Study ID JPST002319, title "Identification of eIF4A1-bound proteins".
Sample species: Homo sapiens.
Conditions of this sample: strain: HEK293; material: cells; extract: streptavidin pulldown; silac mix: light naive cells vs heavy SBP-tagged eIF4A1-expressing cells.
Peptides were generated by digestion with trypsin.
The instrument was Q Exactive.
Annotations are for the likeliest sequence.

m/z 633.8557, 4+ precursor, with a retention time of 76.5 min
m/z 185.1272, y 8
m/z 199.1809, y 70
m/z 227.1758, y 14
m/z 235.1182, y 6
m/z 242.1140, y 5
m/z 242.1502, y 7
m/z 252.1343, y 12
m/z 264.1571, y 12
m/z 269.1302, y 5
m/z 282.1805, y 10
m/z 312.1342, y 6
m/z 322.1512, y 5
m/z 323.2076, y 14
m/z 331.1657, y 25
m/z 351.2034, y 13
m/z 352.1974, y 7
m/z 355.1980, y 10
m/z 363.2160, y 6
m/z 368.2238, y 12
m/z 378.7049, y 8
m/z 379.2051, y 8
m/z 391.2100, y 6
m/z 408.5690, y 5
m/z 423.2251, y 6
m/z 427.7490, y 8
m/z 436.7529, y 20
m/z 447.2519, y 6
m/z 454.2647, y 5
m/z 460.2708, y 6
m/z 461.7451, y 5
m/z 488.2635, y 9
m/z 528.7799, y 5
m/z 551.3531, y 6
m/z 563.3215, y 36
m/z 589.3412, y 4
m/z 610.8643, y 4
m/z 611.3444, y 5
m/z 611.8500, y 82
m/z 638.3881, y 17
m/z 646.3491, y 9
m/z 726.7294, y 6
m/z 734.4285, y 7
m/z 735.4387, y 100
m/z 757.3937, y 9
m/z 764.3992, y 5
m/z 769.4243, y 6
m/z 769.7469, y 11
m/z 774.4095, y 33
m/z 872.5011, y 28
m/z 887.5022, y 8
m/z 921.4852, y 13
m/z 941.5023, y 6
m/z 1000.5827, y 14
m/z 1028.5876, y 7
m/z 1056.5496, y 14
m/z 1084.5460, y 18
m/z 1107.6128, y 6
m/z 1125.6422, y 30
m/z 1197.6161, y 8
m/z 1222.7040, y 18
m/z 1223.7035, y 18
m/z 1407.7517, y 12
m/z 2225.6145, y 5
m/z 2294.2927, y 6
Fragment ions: 185.1272 -> y1 +R(+10), 282.1805 -> y2 +P, 551.3531 -> y5 +GLV, 638.3881 -> y6 +S, 735.4387 -> y7 +P, 368.2238 -> y7++, 872.5011 -> y8 +H, 436.7529 -> y8++, 1028.5876 -> y10 +GV, 1125.6422 -> y11 +P, 563.3215 -> y11++, 1222.7040 -> y12 +P, 611.8500 -> y12++, 726.7294 -> y20+++, 227.1758 -> b2 +LL, 1000.5827 -> b9, 427.7490 -> y8-H2O++, 199.1809 -> a2, 235.1182 -> internal HP, 242.1140 -> internal PSG, 242.1502 -> internal LQ, 252.1343 -> internal PPG, 322.1512 -> internal HPS, 351.2034 -> internal PPGV, 352.1974 -> internal QGR(+10), 355.1980 -> internal PSGL, 391.2100 -> internal PGVH, 423.2251 -> internal PPLD, 454.2647 -> internal PSGLV, 488.2635 -> internal PPGVH, 1223.7035 -> y12 13C
Potential peptides:
#1 LLQGR(+10)PPLDFYPPGVHPSGLVPR(+10), 99%
Chemical formula: C106[13C]12H182N24[15N]8O29 | Calculated monoisotopic mass: 2531.3916 Da | Explained intensity: 66% | Cleavages seen: 12 of 22 | Taxon: Homo sapiens